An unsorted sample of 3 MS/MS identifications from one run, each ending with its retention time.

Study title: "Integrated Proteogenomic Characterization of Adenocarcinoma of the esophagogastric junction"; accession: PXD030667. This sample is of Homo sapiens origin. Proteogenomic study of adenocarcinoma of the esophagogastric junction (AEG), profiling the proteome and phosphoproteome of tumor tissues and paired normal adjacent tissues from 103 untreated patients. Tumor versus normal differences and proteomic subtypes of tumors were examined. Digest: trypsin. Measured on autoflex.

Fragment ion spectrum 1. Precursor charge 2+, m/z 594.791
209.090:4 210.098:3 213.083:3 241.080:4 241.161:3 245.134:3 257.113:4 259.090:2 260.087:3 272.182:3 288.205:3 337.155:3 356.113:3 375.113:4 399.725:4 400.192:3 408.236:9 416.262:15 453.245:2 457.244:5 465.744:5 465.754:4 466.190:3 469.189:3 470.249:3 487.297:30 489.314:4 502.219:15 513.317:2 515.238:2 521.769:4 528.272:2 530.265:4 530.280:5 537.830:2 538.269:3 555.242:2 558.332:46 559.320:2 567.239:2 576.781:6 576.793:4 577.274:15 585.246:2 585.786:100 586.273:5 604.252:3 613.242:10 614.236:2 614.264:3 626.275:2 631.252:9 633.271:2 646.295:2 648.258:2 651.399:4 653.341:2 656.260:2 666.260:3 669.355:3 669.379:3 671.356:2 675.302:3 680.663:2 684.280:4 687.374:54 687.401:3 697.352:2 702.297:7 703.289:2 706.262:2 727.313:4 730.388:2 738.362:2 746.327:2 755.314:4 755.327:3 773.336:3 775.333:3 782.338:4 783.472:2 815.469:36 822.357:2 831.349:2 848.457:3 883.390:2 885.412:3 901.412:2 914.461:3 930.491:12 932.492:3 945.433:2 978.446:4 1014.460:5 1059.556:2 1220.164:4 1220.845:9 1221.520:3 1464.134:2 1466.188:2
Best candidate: EEDKEAAQLR, 99%
Fragment ions:
241.080,b2-H2O
259.090,b2
288.205,y2
356.113,b3-H2O
399.725,y7-NH3^2
408.236,y7^2
416.262,y3
457.244,y8-NH3^2
465.754,y8^2
487.297,y4
502.219,b4
521.769,y9-NH3^2
530.280,y9^2
558.332,y5
585.786,precursor-H2O^2
586.273,precursor-NH3^2
613.242,b5-H2O
614.236,b5-NH3
631.252,b5
669.379,y6-H2O
684.280,b6-H2O
687.374,y6
702.297,b6
755.327,b7-H2O
773.336,b7
815.469,y7
883.390,b8-H2O
930.491,y8
1014.460,b9
1059.556,y9
Eluted at 44.9 min

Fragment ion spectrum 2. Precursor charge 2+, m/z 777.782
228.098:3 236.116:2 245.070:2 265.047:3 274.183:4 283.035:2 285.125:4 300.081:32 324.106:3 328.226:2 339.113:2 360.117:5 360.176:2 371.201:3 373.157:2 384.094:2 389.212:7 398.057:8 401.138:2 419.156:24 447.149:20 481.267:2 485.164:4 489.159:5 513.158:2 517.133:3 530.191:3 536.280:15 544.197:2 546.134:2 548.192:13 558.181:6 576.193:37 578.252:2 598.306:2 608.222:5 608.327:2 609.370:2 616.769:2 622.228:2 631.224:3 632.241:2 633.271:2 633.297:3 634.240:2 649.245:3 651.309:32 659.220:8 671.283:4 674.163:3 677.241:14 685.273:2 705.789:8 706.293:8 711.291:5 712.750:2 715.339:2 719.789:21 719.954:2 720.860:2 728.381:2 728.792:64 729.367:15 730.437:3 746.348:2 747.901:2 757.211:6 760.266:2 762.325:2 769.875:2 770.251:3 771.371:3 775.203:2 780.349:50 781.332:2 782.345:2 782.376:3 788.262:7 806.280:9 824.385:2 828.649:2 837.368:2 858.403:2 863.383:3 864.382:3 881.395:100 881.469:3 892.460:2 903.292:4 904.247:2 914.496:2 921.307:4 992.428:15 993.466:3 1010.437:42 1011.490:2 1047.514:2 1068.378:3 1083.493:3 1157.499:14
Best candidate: DS(ph)DFETEDFDVR, 99%
Fragment ions:
274.183,y2
283.035,b2
300.081,b3-H3PO4
371.201,y3-H2O
389.212,y3
398.057,b3
447.149,b4-H3PO4
536.280,y4
576.193,b5-H3PO4
633.297,y5-H2O
651.309,y5
671.283,y11-H3PO4^2
674.163,b5
677.241,b6-H3PO4
728.792,precursor-H3PO4^2
757.211,b6-H2O
762.325,y6-H2O
775.203,b6
780.349,y6
806.280,b7-H3PO4
863.383,y7-H2O
864.382,y7-NH3
881.395,y7
904.247,b7
921.307,b8-H3PO4
992.428,y8-H2O
1010.437,y8
1068.378,b9-H3PO4
1157.499,y9
Eluted at 43.8 min

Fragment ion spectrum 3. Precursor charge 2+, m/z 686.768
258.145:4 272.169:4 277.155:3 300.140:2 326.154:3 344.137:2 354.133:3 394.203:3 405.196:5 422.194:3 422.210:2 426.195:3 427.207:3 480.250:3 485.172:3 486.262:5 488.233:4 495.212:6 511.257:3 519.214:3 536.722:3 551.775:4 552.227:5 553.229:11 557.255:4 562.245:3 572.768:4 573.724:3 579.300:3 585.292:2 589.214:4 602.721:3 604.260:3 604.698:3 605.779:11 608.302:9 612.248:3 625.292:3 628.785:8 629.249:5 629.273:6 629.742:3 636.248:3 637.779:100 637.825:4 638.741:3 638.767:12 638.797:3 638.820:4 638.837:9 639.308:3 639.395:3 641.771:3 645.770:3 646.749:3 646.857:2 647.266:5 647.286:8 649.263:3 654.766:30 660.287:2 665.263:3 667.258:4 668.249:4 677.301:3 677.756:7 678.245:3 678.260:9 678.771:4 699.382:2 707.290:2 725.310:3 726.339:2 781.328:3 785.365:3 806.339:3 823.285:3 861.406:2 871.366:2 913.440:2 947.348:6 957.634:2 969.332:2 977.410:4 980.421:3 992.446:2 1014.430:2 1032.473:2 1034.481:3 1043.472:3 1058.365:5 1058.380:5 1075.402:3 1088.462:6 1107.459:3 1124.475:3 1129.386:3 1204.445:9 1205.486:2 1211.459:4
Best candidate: PAEQS(ph)LDM(ox)EEK, 99%
Fragment ions:
258.145,y2-H2O
405.196,y3
426.195,b4
488.233,y4-CH4SO
495.212,b5-H3PO4
552.227,y4
602.721,y9^2
608.302,b6-H3PO4
629.249,y10-H2O^2
629.742,y10-NH3^2
637.779,precursor-H3PO4^2
649.263,y5-H2O
654.766,precursor-CH4SO^2
667.258,y5
677.756,precursor-H2O^2
678.260,precursor-NH3^2
947.348,y7
977.410,y8-H3PO4
1058.380,y8-NH3
1075.402,y8
1204.445,y9
Eluted at 17.7 min